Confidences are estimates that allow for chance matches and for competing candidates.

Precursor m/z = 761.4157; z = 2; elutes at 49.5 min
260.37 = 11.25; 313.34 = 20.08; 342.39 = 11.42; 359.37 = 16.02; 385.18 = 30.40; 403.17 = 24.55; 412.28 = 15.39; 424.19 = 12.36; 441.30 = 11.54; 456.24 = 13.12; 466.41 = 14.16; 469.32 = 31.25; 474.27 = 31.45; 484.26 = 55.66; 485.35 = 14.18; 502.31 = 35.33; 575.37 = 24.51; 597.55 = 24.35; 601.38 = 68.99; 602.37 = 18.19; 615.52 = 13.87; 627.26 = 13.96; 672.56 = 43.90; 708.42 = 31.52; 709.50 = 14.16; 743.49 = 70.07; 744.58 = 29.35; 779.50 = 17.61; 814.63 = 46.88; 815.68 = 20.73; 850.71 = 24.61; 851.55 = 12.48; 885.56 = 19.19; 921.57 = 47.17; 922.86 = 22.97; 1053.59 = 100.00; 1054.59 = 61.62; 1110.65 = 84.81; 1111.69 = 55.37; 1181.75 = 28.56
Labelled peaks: 601.38 [y5]; 672.56 [y6]; 743.49 [y7]; 814.63 [y8]; 885.56 [y9]; 1053.59 [y11]; 1110.65 [y12]; 1181.75 [y13]; 412.28 [b5]; 469.32 [b6]; 708.42 [b9]; 779.50 [b10]; 921.57 [b12]; 313.34 [a4]; 441.30 [a6]; 602.37 [y5 M+1]; 709.50 [b9 M+1]; 744.58 [y7 M+1]; 815.68 [y8 M+1]; 1054.59 [y11 M+1]; 1111.69 [y12 M+1]
Putative peptide: VAVAAGPAAAAAPVEEK
P(correct): 99%
Not ruled out: nothing close
Molecular formula: C67H112N18O22; Precursor error: -2.0 ppm; Matched intensity: 67%; Bond coverage: 8 of 16; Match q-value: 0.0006; Peptide ends: one end was not made by the enzyme; Order not shown by the fragments: V1-A4, P7-A8, P13-K17

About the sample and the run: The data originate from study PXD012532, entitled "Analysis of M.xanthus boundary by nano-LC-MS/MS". Source organism: Myxococcus xanthus DK 1622. The sample: strain: DK1622; material: colony cells from interaction zone; medium: CTT agar (1.5%); pairing: wild type with wild type (non-boundary); genotype: wild type. enzyme=trypsin. Instrument used: LTQ Orbitrap Velos. Fragmentation used: CID. Fragment masses are of low resolution, good to about 0.5 m/z.